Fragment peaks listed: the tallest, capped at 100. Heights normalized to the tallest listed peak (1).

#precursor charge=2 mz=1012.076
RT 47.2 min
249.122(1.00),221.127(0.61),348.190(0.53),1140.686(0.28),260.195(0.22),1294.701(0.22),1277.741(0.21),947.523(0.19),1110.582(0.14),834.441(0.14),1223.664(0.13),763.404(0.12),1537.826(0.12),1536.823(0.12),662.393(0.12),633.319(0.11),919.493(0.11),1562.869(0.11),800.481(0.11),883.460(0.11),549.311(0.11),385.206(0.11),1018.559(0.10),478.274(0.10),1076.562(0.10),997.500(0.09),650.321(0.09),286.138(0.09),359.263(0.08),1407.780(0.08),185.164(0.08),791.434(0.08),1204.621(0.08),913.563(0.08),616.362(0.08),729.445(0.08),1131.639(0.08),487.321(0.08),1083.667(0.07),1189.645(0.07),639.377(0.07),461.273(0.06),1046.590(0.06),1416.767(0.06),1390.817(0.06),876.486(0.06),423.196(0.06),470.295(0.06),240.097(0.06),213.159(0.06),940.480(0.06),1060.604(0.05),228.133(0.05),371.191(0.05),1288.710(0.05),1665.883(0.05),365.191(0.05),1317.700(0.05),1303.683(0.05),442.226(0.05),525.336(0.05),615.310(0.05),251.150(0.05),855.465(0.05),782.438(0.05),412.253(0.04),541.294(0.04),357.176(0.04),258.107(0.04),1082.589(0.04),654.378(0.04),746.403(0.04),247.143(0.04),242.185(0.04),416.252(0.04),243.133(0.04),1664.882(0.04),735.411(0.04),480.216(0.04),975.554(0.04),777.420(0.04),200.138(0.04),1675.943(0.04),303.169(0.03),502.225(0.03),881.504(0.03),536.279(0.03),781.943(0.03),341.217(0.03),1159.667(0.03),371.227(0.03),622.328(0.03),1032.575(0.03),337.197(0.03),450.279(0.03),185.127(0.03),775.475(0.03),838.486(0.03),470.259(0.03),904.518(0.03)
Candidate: TFVIGDIHGGLLALEQVLK, probability 0.99
Mods: none | Calculated mass: 2022.1514 Da | Protein: Metallophosphoesterase (Fjoh_0884, A5FLK9) | Species: Flavobacterium johnsoniae | Measured neutral mass: 2022.137 Da | Order taken from the database: T1-F2, G5-D6, L18-K19
Peak labels:
  185.127 internal LA
  185.164 internal VI-CO
  200.138 internal QV-CO
  213.159 internal VI
  221.127 a2
  228.133 internal QV
  240.097 internal EQ-H2O
  242.185 y2-H2O
  243.133 internal LE
  247.143 internal FV
  249.122 b2
  251.150 internal IH
  258.107 internal EQ
  260.195 y2
  286.138 internal IGD
  341.217 internal QVL
  348.190 b3
  357.176 internal EQV
  359.263 y3
  365.191 internal IHGG
  371.191 internal LEQ
  385.206 internal VIGD
  423.196 internal GDIH
  442.226 internal ALEQ
  461.273 b4
  470.259 internal LEQV
  470.295 y4-NH3
  487.321 y4
  615.310 b6-H2O
  616.362 y5
  633.319 b6
  639.377 y12++
  729.445 y6
  746.403 b7
  781.943 y15++
  782.438 y15++ iso1
  800.481 y7
  838.486 y16++
  855.465 a8
  883.460 b8
  913.563 y8
  940.480 b9
  997.500 b10
  1082.589 a11
  1083.667 y10
  1110.582 b11
  1140.686 y11
  1223.664 b12
  1277.741 y12
  1294.701 b13
  1390.817 y13
  1407.780 b14
  1536.823 b15
  1537.826 b15 iso1
  1562.869 y15
  1664.882 b16
  1665.883 b16 iso1
  1675.943 y16

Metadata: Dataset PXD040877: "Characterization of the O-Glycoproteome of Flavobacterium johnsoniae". Sample: Flavobacterium johnsoniae UW101. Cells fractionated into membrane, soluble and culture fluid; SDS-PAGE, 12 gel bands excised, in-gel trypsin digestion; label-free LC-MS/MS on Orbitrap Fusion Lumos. Conditions of this sample: strain: UW101; material: soluble fraction; extract: SDS-PAGE gel bands, trypsin digest. The digesting enzyme was trypsin. For these measurements the instrument was Orbitrap Fusion Lumos.